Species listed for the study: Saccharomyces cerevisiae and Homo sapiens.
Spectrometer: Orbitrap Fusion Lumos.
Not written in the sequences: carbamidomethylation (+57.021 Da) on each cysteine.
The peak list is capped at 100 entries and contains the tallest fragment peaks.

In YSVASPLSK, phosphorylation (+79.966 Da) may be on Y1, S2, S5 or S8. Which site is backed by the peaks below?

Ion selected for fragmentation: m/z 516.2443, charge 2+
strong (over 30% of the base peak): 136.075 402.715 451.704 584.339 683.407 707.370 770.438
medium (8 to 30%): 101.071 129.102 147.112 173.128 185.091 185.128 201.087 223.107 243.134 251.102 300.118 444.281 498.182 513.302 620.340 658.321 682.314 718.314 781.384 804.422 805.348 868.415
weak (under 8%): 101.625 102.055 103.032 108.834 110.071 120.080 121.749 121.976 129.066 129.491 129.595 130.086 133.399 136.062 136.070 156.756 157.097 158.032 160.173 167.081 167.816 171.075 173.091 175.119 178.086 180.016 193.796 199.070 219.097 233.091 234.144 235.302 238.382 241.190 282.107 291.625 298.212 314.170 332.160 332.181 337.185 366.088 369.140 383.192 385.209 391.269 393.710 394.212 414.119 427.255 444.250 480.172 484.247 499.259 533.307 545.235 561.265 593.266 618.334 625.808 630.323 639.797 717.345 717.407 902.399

Localization to S5 is in line with b2 at 251.102, y6 at 682.314 and y7 at 781.384; localization to S2 is not. Putting the modification on S5 matches y2 at 234.144 and y4 at 444.281; putting it on S8 does not. Evidence: b2 at 251.102, y6 at 682.314 and y8 at 868.415. Fits S5. Does not fit Y1. The modification is on S5: YSVAS[Phospho]PLSK.

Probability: 0.99
Peaks accounted for:
y1	147.11
y2	234.14
y4	444.28
y6	682.31
y7	781.38
y8	868.42
b2	251.10
y1-H2O	129.10
y1-NH3	130.09
y4-NH3	427.26
y5-H3PO4	513.30
y5-H2O	593.27
y6-H3PO4	584.34
y7-H3PO4	683.41
y8-H3PO4	770.44
b2-H2O	233.09
b3-H2O	332.16
a2	223.11
Imm-Y	136.08